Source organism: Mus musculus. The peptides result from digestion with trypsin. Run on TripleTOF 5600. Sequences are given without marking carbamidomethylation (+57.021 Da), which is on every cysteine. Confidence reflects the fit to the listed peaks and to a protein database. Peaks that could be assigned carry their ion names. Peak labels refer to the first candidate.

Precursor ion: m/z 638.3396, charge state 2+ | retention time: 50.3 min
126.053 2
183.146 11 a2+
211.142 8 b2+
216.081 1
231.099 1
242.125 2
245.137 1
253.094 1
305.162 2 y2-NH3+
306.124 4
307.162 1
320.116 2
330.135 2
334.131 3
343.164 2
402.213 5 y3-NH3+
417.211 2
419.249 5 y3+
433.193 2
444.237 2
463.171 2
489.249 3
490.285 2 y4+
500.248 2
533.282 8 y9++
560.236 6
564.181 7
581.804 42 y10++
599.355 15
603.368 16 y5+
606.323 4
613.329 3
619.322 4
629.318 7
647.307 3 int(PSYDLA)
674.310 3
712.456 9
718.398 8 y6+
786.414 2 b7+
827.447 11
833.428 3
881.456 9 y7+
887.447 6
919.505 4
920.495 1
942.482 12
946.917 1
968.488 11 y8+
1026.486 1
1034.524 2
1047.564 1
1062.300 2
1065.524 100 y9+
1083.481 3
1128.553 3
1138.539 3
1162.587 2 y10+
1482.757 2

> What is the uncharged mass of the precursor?
1274.665 Da = 2 × (m/z − 1.00728).

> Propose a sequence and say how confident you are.
LPPSYDLAPFR
Match confidence: almost certain

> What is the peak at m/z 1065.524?
Ion: y9+. m/z: 1065.524. Corresponds to the last 9 residues (PSYDLAPFR), charge 1+.